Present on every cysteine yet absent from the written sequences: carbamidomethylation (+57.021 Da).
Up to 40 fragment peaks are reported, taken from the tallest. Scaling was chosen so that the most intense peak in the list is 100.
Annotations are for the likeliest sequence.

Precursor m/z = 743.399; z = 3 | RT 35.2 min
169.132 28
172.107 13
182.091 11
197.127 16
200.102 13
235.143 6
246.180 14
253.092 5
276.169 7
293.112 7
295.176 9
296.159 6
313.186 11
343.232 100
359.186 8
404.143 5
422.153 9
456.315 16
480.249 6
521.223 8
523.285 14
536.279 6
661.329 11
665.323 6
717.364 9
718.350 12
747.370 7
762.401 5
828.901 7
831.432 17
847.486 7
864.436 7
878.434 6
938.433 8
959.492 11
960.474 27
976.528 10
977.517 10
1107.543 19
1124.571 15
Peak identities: y2 at 246.180, y3 at 343.232, y4 at 456.315, y7 at 847.486, y8 at 976.528, b2 at 200.102, b3 at 313.186, b10 at 1124.571, b2-H2O at 182.091, b3-H2O at 295.176, b3-NH3 at 296.159, b5-H2O at 523.285, b6-NH3 at 661.329, b7-H2O at 717.364, b7-NH3 at 718.350, b7-H2O++ at 359.186, b8-NH3 at 831.432, b9-H2O at 959.492, b9-NH3 at 960.474, b9-H2O++ at 480.249, b10-NH3 at 1107.543, b13-NH3++ at 747.370, b14-NH3++ at 828.901, b15-NH3++ at 878.434, a2 at 172.107, int PV-CO at 169.132, int PV at 197.127, int DH at 253.092, int FK at 276.169, int EY at 293.112, int EEY-H2O at 404.143, int EEY at 422.153, int EEYV at 521.223
Proposed sequence: QALLDHGIEFKEEYVIPVK
Posterior probability: 99%
Theoretical neutral mass: 2227.1889 Da
Explained intensity: 91%
Protein: Transcriptional regulator, LacI family (Fjoh_4257, A5FBZ8)
Position in protein: 206-224
Neutral mass: 2227.175 Da
Residues whose order the peaks leave open: Q1-A2, L4-F10, E13-V15, V18-K19

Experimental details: Taxonomy: Flavobacterium johnsoniae UW101. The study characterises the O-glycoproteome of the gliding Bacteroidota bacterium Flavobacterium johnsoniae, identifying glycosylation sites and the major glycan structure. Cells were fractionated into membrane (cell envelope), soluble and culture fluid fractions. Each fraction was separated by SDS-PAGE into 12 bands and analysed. Digest: trypsin. The experiment used Orbitrap Fusion Lumos as its mass spectrometer.